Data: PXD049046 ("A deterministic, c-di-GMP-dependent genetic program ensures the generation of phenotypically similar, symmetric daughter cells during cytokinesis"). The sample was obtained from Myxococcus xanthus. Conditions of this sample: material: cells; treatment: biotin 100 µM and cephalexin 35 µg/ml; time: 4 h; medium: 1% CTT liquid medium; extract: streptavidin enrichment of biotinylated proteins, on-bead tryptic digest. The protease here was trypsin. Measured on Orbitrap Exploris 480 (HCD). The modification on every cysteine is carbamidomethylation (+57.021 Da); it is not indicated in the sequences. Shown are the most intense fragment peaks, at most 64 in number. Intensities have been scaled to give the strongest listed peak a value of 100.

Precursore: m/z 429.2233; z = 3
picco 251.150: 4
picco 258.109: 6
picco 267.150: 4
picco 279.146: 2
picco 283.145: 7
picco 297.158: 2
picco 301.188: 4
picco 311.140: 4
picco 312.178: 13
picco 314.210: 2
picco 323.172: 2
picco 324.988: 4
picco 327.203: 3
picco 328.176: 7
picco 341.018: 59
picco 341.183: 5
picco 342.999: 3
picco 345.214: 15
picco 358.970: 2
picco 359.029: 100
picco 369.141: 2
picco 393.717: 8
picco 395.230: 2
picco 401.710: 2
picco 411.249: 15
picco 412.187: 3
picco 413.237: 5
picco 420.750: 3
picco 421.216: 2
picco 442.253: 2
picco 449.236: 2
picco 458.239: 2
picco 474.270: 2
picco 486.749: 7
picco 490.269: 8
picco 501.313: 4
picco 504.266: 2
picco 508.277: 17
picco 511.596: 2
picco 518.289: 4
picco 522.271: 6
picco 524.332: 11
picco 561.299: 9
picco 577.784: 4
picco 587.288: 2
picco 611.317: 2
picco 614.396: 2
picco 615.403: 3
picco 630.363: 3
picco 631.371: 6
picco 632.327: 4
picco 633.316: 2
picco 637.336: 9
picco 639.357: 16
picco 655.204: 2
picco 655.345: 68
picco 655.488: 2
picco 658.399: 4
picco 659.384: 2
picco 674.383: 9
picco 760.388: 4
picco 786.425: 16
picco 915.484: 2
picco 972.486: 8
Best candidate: IEAGEFDLVHR (confidence 99%)
Mods: none
Elemental formula: C57H88N16O18
Theoretical neutral mass: 1284.6463 Da
Precursor error: +1.4 ppm
Matched intensity: 21%
Cleavages seen: 8 of 10
Residues whose order the peaks leave open: I1-E2, H10-R11
Explained peaks: 312.178 y2; 411.249 y3; 524.332 y4; 639.357 y5; 786.425 y6; 393.717 y6(2+); 458.239 y7(2+); 972.486 y8; 486.749 y8(2+); 522.271 y9(2+); 449.236 y7-18(2+); 577.784 y10-18(2+); 258.109 internal EAG